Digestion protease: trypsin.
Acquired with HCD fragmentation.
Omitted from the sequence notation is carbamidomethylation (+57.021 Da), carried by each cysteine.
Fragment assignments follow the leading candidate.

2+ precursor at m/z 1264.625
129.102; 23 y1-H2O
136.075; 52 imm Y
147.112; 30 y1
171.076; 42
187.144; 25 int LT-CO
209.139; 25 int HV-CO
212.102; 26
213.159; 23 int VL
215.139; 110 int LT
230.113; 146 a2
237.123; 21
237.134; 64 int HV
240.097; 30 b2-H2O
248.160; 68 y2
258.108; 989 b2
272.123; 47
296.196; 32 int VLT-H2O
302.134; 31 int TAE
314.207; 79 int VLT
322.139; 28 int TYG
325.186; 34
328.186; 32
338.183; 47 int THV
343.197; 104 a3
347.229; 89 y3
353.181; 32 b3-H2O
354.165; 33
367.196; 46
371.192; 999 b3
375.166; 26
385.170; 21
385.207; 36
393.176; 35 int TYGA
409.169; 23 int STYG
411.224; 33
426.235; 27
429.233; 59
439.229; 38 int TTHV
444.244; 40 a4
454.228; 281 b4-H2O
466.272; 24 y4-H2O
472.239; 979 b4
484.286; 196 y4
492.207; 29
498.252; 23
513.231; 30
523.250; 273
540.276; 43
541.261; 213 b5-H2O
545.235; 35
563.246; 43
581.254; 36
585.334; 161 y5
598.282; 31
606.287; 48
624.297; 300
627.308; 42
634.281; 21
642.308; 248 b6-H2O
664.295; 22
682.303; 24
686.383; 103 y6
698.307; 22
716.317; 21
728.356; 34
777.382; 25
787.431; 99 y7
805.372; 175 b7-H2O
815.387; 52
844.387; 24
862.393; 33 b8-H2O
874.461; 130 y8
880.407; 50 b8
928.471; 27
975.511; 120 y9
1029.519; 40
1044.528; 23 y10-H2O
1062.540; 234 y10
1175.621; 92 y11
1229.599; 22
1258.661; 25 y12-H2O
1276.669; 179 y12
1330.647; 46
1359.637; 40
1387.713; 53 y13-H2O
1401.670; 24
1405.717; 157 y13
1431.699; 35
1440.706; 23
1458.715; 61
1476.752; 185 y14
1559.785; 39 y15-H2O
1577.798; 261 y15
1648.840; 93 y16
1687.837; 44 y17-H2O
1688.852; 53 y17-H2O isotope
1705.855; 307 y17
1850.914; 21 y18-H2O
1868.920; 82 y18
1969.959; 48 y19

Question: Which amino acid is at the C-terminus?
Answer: K, that is, lysine.

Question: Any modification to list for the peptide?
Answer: Modified: yes (carbamylation on the N-terminus).

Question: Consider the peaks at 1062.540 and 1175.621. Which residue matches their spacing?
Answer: With a residue mass of 113.084, leucine or isoleucine (L/I) matches the gap of 113.081.

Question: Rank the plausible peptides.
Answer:
- [+43.0058]-DVLTSTYGATAETLSTSTTTHVTK [0.99]

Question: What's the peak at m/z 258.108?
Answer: m/z 258.108, ion b2, the first 2 residues (DV), charge 1+.

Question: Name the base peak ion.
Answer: Identity of m/z 371.192: b3 - the first 3 residues (DVL), charge 1+.